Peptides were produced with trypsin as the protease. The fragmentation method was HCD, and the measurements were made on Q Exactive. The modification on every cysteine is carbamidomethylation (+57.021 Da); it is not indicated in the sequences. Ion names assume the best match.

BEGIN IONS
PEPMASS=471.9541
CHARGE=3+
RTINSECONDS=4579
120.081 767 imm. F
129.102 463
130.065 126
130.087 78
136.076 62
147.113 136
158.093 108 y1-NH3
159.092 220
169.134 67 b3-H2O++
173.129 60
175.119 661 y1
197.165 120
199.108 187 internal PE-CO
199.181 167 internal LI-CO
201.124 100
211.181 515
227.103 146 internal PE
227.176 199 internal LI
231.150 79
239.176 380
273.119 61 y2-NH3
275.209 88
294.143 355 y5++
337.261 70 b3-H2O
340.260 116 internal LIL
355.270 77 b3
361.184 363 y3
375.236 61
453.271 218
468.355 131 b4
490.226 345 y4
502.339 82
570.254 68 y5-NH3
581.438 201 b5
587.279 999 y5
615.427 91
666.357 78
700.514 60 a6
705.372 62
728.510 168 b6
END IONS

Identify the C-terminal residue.
Arginine, symbol R.

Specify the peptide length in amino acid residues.
12 residues.

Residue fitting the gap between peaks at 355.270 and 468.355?
Gap of 113.085 observed, consistent with residue mass 113.084 for leucine or isoleucine (L/I).

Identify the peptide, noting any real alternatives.
#1 KLILLFVPEADR (0.99)

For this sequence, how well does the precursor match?
A theoretical m/z of 471.9537 puts the error at +0.9 ppm.

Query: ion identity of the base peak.
For m/z 587.279, the assignment is y5: the last 5 residues (PEADR), charge 1+.

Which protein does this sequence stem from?
CpXC domain-containing protein (TDE_2183, Q73KN4), residues 62 to 73.